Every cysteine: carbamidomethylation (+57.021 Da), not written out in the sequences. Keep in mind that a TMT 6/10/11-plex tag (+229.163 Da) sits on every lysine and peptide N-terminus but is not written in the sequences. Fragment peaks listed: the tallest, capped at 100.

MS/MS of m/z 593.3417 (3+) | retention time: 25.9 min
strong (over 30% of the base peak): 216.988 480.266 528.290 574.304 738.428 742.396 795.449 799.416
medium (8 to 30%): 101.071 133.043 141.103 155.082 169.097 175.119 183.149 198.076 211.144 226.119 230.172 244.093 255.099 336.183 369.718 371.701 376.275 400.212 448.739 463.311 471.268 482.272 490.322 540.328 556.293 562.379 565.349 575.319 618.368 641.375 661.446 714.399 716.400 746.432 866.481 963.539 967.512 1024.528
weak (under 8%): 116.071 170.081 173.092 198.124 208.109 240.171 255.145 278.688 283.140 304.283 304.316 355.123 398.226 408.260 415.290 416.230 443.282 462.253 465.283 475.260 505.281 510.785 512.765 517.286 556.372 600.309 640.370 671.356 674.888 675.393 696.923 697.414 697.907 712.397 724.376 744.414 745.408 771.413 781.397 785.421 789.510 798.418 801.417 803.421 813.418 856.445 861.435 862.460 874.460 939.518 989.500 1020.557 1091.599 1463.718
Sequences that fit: {"SSTIQDQQVVSK": 0.90}
Modified residues: only the fixed ones | Formula: C70[13C]8H134N18[15N]2O26 | Monoisotopic mass: 1776.9987 Da | Error: +2.6 ppm | Matched intensity: 12% | Bond coverage: 9 of 11 | Organism: Rattus norvegicus | Order taken from the database: S1-T3
Interpreted peaks: 101.071: immonium Q, 230.172: intact tag, 376.275: y1, 463.311: y2, 505.281: b3, 562.379: y3, 618.368: b4, 661.446: y4, 746.432: b5, 789.510: y5, 861.435: b6, 989.500: b7

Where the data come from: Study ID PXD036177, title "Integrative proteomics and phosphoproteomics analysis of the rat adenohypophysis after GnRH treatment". The sample is from Rattus norvegicus. Sample conditions: material: adenohypophysis; multiplexed conditions: negative control and GnRH (gonadorelin) treated. For digestion, trypsin was used. Spectra from Q Exactive HF, fragmentation method HCD.